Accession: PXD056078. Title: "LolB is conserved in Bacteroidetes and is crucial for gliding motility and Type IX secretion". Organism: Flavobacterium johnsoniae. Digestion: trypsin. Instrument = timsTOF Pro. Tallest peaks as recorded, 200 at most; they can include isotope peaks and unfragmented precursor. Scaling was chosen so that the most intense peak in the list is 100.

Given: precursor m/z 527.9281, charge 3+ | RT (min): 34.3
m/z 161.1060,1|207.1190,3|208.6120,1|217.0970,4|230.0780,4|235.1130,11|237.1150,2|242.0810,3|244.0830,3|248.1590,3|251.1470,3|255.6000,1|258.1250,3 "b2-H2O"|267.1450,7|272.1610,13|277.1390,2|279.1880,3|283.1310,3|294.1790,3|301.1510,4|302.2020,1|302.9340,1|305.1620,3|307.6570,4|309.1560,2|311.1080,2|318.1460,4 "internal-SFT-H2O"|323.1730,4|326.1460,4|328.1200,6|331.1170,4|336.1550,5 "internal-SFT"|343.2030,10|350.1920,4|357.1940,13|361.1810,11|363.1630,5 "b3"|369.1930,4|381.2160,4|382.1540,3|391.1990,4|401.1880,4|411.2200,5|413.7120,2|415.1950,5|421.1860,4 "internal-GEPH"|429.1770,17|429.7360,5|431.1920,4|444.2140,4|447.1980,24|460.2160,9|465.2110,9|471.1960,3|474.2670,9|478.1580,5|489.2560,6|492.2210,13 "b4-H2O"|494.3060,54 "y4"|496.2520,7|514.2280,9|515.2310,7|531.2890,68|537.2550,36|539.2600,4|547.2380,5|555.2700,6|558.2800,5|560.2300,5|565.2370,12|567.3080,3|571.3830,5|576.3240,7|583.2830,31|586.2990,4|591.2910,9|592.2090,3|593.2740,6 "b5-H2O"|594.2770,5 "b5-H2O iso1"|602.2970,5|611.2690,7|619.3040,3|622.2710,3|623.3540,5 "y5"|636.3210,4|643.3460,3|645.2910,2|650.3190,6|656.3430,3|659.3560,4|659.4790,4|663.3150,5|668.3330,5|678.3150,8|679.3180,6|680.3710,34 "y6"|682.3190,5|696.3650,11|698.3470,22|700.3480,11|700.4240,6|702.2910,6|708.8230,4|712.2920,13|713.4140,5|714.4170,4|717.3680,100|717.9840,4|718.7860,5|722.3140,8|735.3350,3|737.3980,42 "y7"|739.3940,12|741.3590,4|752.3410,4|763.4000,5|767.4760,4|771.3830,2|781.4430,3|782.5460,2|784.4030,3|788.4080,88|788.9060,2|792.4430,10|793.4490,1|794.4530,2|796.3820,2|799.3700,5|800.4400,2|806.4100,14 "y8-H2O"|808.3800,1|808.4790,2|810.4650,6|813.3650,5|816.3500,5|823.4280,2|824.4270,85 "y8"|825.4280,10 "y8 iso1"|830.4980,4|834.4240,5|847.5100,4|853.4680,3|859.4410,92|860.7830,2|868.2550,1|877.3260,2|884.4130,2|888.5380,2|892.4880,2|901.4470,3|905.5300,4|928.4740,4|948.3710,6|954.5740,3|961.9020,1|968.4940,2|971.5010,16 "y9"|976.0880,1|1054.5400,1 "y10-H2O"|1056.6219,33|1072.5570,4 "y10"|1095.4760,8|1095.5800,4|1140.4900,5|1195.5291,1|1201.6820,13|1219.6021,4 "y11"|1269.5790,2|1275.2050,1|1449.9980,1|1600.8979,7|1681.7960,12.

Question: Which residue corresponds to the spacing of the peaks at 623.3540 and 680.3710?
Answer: That is a gap of 57.0170, so it matches glycine (G) (residue mass 57.0215).

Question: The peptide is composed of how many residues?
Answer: The peptide has 14 residues.

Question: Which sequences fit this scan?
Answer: FQSFTFSGGEPHIK 99%

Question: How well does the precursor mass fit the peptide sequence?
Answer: Calc. m/z 527.9281, error +0.1 ppm.

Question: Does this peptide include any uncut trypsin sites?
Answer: No site was missed.

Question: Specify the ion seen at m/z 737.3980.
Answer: The ion y7 gives the peak at m/z 737.3980; it corresponds to the last 7 residues (GGEPHIK), charge 1+.

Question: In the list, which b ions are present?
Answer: b3.